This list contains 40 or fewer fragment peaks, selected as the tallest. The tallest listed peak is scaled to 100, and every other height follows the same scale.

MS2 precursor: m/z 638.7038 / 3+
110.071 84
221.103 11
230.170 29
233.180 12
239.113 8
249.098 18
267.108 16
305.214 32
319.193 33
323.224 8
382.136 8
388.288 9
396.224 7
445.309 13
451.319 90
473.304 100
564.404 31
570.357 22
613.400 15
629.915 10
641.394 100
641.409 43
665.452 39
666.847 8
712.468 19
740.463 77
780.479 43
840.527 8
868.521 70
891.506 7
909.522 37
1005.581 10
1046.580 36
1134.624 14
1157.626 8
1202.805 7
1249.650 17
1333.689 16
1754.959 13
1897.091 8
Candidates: {"(tmtpro)-PAPAVQHEDTIK(tmtpro)": "99%"}
Theoretical neutral mass: 1913.0868 Da
Cleavages seen: 10 of 11
From protein: MICOS complex subunit Mic60 (Immt, Q8CAQ8)
Observed mass: 1913.090 Da
Order taken from the database: P1-A2
Peak assignments: 110.071 = immonium H; 239.113 = int HE-CO; 249.098 = int HE-H2O; 267.108 = int HE; 305.214 = tag ion; 382.136 = int HED; 396.224 = int PAVQ; 445.309 = a2; 451.319 = y1; 473.304 = b2; 564.404 = y2; 570.357 = b3; 613.400 = a4; 641.394 = b4; 665.452 = y3; 666.847 = b10-H2O 2+; 712.468 = a5; 740.463 = b5; 780.479 = y4; 840.527 = a6; 868.521 = b6; 891.506 = y5-H2O; 909.522 = y5; 1005.581 = b7; 1046.580 = y6; 1134.624 = b8; 1249.650 = b9

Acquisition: Organism(s): Mus musculus. Sample conditions: strain: C57BL/6J; genotype: wild type; mixed in run: ages 6, 15, 24 and 30 months. Proteins were subjected to digestion with trypsin. Which instrument? Orbitrap Fusion Lumos.